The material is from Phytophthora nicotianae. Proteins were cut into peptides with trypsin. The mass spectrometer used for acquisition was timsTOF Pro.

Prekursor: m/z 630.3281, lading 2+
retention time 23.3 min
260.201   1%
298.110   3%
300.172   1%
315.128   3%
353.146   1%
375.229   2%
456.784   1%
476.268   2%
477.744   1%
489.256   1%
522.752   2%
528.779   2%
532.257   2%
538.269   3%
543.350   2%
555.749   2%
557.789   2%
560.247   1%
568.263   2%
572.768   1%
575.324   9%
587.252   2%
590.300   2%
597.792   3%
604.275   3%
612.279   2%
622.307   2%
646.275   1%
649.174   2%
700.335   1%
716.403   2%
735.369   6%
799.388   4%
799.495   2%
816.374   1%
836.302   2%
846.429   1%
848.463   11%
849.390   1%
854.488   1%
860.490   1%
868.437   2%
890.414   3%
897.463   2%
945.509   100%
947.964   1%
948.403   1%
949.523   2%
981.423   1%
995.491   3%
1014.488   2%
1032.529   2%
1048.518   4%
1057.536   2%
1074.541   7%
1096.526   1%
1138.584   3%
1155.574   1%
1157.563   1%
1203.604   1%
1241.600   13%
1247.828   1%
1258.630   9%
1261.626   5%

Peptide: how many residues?
The peptide has 11 residues.

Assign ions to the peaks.
260.20 [y2+]; 375.23 [y3+]; 476.27 [y4+]; 735.37 [y6+]; 848.46 [y7+]; 945.51 [y8+]; 1074.54 [y9+]; 315.13 [b3+]; 1057.54 [y9-NH3+]; 528.78 [y9-H2O++]

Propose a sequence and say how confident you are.
#1 NAEPLC[Carbamidomethyl]VTDIK (90%)

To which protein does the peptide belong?
Cation-transporting P-type ATPase N-terminal domain-containing protein (L917_19802, W2K3C8), residues 943 to 953; the same sequence is also encoded elsewhere (other genes: 2).

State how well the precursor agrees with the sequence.
Using the theoretical m/z of 630.3186, one obtains an error of +15.0 ppm.